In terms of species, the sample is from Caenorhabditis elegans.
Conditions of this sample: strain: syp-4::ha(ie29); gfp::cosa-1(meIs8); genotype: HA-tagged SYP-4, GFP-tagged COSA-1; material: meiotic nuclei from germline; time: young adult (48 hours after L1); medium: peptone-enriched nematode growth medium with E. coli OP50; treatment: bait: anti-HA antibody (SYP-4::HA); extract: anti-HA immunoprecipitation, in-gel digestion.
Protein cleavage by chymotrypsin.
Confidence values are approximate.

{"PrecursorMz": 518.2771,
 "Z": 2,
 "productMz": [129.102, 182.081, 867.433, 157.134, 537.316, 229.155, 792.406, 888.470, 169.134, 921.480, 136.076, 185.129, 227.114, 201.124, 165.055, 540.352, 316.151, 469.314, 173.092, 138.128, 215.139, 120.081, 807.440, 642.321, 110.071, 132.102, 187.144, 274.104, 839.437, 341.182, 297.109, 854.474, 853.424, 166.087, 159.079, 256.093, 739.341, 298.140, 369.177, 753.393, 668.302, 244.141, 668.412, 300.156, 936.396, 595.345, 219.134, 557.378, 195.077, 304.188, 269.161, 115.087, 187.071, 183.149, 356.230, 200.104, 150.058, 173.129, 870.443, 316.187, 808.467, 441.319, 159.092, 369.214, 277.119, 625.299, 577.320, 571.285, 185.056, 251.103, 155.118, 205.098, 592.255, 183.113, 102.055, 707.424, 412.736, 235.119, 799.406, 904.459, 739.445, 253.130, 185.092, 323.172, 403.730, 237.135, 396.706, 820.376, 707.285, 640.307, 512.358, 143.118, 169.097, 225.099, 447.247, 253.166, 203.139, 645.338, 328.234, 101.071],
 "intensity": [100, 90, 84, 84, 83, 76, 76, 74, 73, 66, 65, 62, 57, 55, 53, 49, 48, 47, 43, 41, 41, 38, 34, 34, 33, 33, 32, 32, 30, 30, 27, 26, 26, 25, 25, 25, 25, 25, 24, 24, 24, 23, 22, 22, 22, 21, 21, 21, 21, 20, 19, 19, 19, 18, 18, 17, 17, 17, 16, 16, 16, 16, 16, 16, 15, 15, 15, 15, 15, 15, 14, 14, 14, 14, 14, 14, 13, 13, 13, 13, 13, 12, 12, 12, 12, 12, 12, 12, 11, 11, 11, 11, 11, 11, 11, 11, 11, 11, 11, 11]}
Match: KGGLLAQADY
Confidence: fairly high, 90%
Modifications: none
Monoisotopic mass: 1034.5397 Da
Error: -0.0 ppm
Matched intensity: 15%
Bonds covered: 6 of 9
From protein: V-type proton ATPase subunit (vha-16, Q95YD5)
Location: 21-30
Organism: Caenorhabditis elegans
Neutral mass: 1034.540 Da
Order not shown by the fragments: K1-L4
Annotation: imm(Q) at 101.07 | imm(Y) at 136.08 | b2-NH3 at 169.10 | y1 at 182.08 | y2 at 297.11 | a4 at 328.23 | b4 at 356.23 | a5 at 441.32 | b5 at 469.31 | a6 at 512.36 | b6 at 540.35 | b7 at 668.41 | b8 at 739.45 | b9 at 854.47